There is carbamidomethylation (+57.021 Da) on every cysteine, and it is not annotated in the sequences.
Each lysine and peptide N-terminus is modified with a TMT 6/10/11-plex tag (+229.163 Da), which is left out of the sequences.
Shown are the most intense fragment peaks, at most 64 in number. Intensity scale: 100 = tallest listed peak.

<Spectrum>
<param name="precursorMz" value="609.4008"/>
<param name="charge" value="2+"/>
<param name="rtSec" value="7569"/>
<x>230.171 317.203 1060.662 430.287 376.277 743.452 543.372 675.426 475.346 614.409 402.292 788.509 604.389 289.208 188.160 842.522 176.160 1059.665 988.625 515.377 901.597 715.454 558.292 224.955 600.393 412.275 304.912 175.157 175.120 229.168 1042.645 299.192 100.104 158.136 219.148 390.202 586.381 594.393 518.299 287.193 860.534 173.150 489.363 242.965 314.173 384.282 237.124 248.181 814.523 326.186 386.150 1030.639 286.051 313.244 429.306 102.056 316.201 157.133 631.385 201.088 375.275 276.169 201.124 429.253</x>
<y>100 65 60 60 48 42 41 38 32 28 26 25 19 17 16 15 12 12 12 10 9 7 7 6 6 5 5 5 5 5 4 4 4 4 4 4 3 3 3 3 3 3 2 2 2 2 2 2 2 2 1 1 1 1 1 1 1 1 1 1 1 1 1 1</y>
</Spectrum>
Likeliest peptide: SIIAEVK (almost certain)
Chemical formula: C50[13C]8H102N10[15N]2O15; Theoretical neutral mass: 1216.7797 Da; Explained intensity: 74%; Observed mass: 1216.787 Da; Residues the ladder does not order: none
Fragment matches: 102.056 is E immonium; 201.088 is AE internal; 230.171 is intact tag; 289.208 is a(1); 314.173 is IAE internal; 317.203 is b(1); 376.277 is y(1); 402.292 is a(2); 412.275 is b(2)-18; 430.287 is b(2); 475.346 is y(2); 515.377 is a(3); 543.372 is b(3); 586.381 is y(3)-18; 600.393 is precursor-18(2+); 604.389 is y(3); 614.409 is b(4); 675.426 is y(4); 715.454 is a(5); 743.452 is b(5); 788.509 is y(5); 814.523 is a(6); 842.522 is b(6); 901.597 is y(6)

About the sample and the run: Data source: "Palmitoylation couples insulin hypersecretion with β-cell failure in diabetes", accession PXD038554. Source organism: Mus musculus. Sample conditions: material: pancreatic islets; extract: acyl-RAC palmitoylated protein enrichment. The peptides result from digestion with trypsin. Instrument of acquisition: Q Exactive HF.